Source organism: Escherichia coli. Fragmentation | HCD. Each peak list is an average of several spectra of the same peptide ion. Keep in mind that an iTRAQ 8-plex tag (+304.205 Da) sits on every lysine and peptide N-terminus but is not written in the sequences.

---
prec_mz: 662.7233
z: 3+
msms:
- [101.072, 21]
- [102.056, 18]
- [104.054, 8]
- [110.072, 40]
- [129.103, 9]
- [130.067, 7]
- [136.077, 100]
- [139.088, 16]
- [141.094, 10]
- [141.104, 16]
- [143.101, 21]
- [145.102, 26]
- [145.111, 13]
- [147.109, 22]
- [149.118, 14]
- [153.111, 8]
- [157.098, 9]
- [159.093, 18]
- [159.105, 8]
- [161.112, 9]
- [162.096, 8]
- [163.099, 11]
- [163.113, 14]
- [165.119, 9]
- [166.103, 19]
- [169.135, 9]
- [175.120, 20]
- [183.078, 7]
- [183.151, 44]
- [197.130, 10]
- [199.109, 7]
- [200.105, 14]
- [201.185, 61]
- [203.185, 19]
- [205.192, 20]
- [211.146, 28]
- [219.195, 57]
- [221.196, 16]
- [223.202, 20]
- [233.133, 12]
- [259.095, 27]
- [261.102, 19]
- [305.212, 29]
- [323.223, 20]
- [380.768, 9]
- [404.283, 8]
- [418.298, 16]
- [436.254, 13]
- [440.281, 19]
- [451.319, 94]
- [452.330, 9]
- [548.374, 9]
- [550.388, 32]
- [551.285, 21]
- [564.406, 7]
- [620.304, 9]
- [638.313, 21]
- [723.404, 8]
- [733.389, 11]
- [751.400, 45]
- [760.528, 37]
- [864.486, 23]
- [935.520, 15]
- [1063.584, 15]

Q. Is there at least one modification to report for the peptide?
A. Yes. To report: deamidation on N2.

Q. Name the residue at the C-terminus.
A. Lysine, K.

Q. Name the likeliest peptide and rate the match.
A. MN[+0.9840]SLIAQYPLVK
Estimated confidence: 99%

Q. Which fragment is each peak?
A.
101.072,imm Q
104.054,imm M
136.077,imm Y
305.212,cleaved tag
380.768,y4++
436.254,b1
451.319,y1
452.330,y1 isotope
550.388,y2
551.285,b2
620.304,b3-H2O
638.313,b3
723.404,a4
733.389,b4-H2O
751.400,b4
760.528,y4
864.486,b5
935.520,b6
1063.584,b7

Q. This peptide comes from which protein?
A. D-serine dehydratase (dsdA, P00926), residues 6 to 17.

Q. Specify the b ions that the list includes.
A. b1, b2, b3, b4, b5, b6 and b7.

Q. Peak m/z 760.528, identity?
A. The ion observed at m/z 760.528 is y4. It represents the last 4 residues (PLVK), charge 1+.

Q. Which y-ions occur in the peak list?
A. y1, y2 and y4.